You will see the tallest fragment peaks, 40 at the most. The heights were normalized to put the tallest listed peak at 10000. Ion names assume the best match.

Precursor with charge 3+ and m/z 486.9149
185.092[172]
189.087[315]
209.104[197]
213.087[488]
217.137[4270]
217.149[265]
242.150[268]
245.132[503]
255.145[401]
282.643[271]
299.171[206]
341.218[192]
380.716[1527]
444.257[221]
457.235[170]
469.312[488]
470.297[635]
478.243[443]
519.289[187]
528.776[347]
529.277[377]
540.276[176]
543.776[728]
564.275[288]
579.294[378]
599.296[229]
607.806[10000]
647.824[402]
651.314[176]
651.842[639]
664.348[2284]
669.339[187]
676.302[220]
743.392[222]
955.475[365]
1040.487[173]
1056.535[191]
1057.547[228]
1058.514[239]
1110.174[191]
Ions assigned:
ion	m/z
y6++	380.716
y9++	543.776
y10++	579.294
y11++	607.806
y12++	664.348
b2	245.132
y6-NH3	743.392
y8-NH3	955.475
y8-NH3++	478.243
y11-NH3++	599.296
a2	217.137
int(PD-CO)	185.092
int(PD)	213.087
int(IGA)	242.150
Peptide: MIGANPDAVRMQR (strong)
Mods: none | Chemical formula: C59H103N21O18S2 | Calculated mass: 1457.7231 Da | Intensity explained: 75% | Bond coverage: 5 of 12 | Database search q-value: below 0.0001 | From protein: ATP synthase f chain-like protein (CTHT_0039330, G0S3Y6) | Protein positions: 22-34 | Species: Chaetomium thermophilum | Observed mass: 1457.723 Da

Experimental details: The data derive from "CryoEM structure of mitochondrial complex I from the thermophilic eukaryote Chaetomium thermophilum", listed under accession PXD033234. Sample origin: Thermochaetoides thermophila. The sample: material: purified mitochondrial complex I. Protein cleavage by trypsin. Acquisition details: instrument Orbitrap Fusion Lumos, fragmentation HCD.